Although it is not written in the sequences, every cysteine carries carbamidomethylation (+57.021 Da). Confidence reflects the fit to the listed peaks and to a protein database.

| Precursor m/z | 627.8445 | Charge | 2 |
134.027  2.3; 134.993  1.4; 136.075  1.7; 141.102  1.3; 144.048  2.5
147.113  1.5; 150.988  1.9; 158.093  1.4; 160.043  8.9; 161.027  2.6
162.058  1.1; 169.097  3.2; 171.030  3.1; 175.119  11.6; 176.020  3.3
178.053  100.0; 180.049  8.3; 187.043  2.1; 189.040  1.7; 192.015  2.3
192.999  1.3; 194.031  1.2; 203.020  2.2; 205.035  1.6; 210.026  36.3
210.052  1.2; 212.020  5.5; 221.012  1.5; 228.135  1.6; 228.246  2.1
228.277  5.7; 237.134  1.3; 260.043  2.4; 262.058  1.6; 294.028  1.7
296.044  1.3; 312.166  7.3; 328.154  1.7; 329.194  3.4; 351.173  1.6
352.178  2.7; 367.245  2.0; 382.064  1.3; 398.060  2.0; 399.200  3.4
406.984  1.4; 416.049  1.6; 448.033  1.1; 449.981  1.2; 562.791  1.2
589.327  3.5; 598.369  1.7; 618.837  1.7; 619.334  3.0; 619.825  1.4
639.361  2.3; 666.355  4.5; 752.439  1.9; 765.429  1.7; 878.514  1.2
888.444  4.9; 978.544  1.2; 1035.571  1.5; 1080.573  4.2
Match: LPRPSDVISDR
Assignment confidence: probable
Modified residues: none
Chemical formula: C53H91N17O18
Error: +1.3 ppm
Backbone bonds with an ion: 5 of 10
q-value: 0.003
Order taken from the database: L1-R3, P4-D6, S9-D10
Fragment assignments:
134.027  2.3 (?); 134.993  1.4 (?); 136.075  1.7 (?); 141.102  1.3 (?); 144.048  2.5 (?)
147.113  1.5 (?); 150.988  1.9 (?); 158.093  1.4 (y1-NH3); 160.043  8.9 (?); 161.027  2.6 (?)
162.058  1.1 (?); 169.097  3.2 (?); 171.030  3.1 (?); 175.119  11.6 (y1); 176.020  3.3 (?)
178.053  100.0 (?); 180.049  8.3 (?); 187.043  2.1 (?); 189.040  1.7 (?); 192.015  2.3 (?)
192.999  1.3 (?); 194.031  1.2 (?); 203.020  2.2 (?); 205.035  1.6 (?); 210.026  36.3 (?)
210.052  1.2 (?); 212.020  5.5 (?); 221.012  1.5 (?); 228.135  1.6 (?); 228.246  2.1 (?)
228.277  5.7 (?); 237.134  1.3 (?); 260.043  2.4 (?); 262.058  1.6 (?); 294.028  1.7 (?)
296.044  1.3 (?); 312.166  7.3 (?); 328.154  1.7 (?); 329.194  3.4 (?); 351.173  1.6 (?)
352.178  2.7 (?); 367.245  2.0 (b3); 382.064  1.3 (?); 398.060  2.0 (?); 399.200  3.4 (?)
406.984  1.4 (?); 416.049  1.6 (?); 448.033  1.1 (?); 449.981  1.2 (?); 562.791  1.2 (y10-NH3++)
589.327  3.5 (y5); 598.369  1.7 (?); 618.837  1.7 (precursor-H2O++); 619.334  3.0 (precursor-NH3++); 619.825  1.4 (?)
639.361  2.3 (?); 666.355  4.5 (b6); 752.439  1.9 (?); 765.429  1.7 (b7); 878.514  1.2 (b8)
888.444  4.9 (y8); 978.544  1.2 (?); 1035.571  1.5 (?); 1080.573  4.2 (b10)

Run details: The sample was taken from Temnothorax nylanderi. Digestion enzyme: trypsin. How were the spectra acquired? On Q Exactive HF, using HCD.